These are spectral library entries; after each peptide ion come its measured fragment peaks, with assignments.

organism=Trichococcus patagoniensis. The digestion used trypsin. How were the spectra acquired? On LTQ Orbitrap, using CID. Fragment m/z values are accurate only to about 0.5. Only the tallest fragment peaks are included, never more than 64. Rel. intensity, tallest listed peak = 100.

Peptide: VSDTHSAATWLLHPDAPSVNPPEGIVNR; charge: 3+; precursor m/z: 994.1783
540.2;12 "b5 or y5-H2O"
675.3;10 "y13^2+"
680.2;11 "b7-H2O"
688.0;11
698.2;12 "b7"
710.3;24 "b13^2+"
716.2;17
781.3;27 "y15^2+"
782.2;12
807.6;13
816.5;38 "b15^2+"
841.1;19
843.1;11
850.1;31 "y16^2+"
851.1;14
851.8;23 "b16^2+"
852.4;18
860.4;24
880.9;19
881.5;49 "y8"
882.5;24 "y8 13C"
888.3;10
894.1;34 "y25^3+"
906.5;10 "y17^2+"
932.2;14 "y26^3+"
944.0;11 "b18^2+"
955.4;10
961.1;11 "y27^3+"
961.9;15
963.0;21 "y18^2+"
976.1;21
977.1;22
978.3;15
979.6;11
982.3;22
983.0;11
1050.6;53 "b20^2+"
1051.5;11
1056.3;33 "b10"
1106.3;22 "y20^2+"
1107.0;12
1141.8;22 "y21^2+"
1142.6;18
1169.1;23
1170.4;13
1177.8;48 "y22^2+"
1178.6;16
1212.0;12 "b23^2+ or y23-H2O^2+"
1212.8;17
1221.2;100 "y23^2+"
1222.1;25
1278.5;41 "y12"
1279.6;16 "y12 13C"
1282.4;43 "b12"
1283.5;23 "b12 13C"
1289.8;31 "y24^2+"
1349.6;33 "y13"
1350.6;11 "y13 13C"
1401.5;12 "b13-H2O"
1419.5;31 "b13"
1420.8;12
1561.5;70 "y15"
1562.7;34 "y15 13C"
1563.6;13
Match probability: 99%

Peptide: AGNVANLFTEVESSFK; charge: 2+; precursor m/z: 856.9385
266.2;13
339.9;10
355.3;12
509.7;26
526.9;22 "b6"
606.0;42
612.1;28 "a7"
618.2;10
622.8;62
640.1;35 "b7"
646.9;27
682.5;17
685.6;11
690.9;15
722.5;13
726.2;12
727.6;14
740.2;14
755.4;16
762.4;10
773.6;10
783.1;28
786.9;10
802.2;15
810.2;47
815.4;23
818.6;20
821.8;12
825.3;23 "y7"
827.3;12
838.1;27
839.1;63
845.1;13
846.8;24
870.9;21
883.2;24
925.0;12
926.3;37 "y8"
931.4;11
932.3;14
933.0;18
961.4;25
976.3;21
1023.6;15
1025.0;23
1026.4;14
1055.5;27
1072.9;34
1073.6;27 "y9"
1092.4;24
1093.8;23
1095.9;10
1115.1;18
1125.4;13
1155.4;10
1186.1;38 "y10"
1211.0;48
1245.5;14 "b12"
1300.1;99
1300.7;22 "y11"
1371.5;100 "y12"
1402.4;14
1410.9;12
1515.8;11
Match probability: 99%

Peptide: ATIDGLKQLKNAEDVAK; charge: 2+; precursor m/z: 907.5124
317.2;6 "y3"
432.0;6 "y4"
439.8;7 "b5-H2O"
540.3;5
553.0;18 "b6-H2O"
561.3;6 "y5"
632.0;9 "y6"
657.1;6
698.8;17
707.3;100 "y13^2+"
708.0;26
727.9;7
729.1;6
746.1;26 "y7"
747.2;6 "y7 13C"
749.7;11
764.8;8 "y14^2+"
776.2;6
784.8;16
789.6;6
790.4;9
798.8;22 "b15^2+"
809.4;10 "b8-H2O"
816.8;5
821.4;12 "y15^2+"
825.3;15
826.0;11
827.3;12 "b8"
834.2;23
834.9;13
843.5;33
874.2;22 "y8"
885.4;8
889.1;12
889.8;20
890.5;5
898.5;65 "parent-H2O^2+"
922.5;7 "b9-H2O"
940.3;26 "b9"
941.5;6
987.2;25 "y9"
988.4;8 "y9 13C"
1026.4;7
1068.3;17 "b10"
1097.3;23 "y10-H2O"
1098.4;25 "y10-NH3"
1099.3;6 "y10-NH3 13C"
1115.4;34 "y10"
1116.4;9 "y10 13C"
1164.3;8 "b11-H2O"
1182.5;5 "b11"
1196.2;7
1243.5;26 "y11"
1244.6;9 "y11 13C"
1253.5;10 "b12"
1382.0;8
1382.6;24 "b13"
1383.6;8 "b13 13C"
1413.3;7
1479.5;6 "b14-H2O"
1497.4;28 "b14"
1498.5;13 "b14 13C"
1596.5;6 "b15"
1597.4;8 "b15 13C"
Match probability: 99%

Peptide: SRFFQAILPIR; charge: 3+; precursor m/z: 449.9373
184.9;2
192.8;2
226.9;2
249.7;6
275.1;2
306.0;8 "y5^2+"
313.5;2
319.7;2
322.0;2
325.0;2
333.4;24 "b5^2+ or y6-NH3^2+"
341.4;2
346.2;3
355.1;2
360.4;8
366.7;2
369.0;35 "b6^2+"
370.0;3
384.6;4
385.2;73 "y3"
389.0;2
402.9;3
405.3;3
408.8;2
411.5;20
412.7;3
416.3;4
417.0;11 "b7-H2O^2+ or b7-NH3^2+"
425.6;100 "b7^2+"
426.5;3
427.8;3
430.1;2
431.0;10
432.1;7
432.9;3
440.0;6
440.8;2
441.9;2
459.7;2
468.0;13
473.3;30 "b8-H2O^2+"
482.0;85 "b8^2+"
482.8;4
493.0;3
498.3;84 "y4"
515.0;2
517.3;2
519.2;2
533.0;2
538.1;6
541.0;2
570.0;2
573.2;5
597.2;2
611.3;15 "y5"
666.2;14 "b5"
682.4;14 "y6"
719.7;4
720.3;2
737.2;53 "b6"
765.3;2
799.3;4
833.1;3
850.4;30 "b7"
Match probability: 99%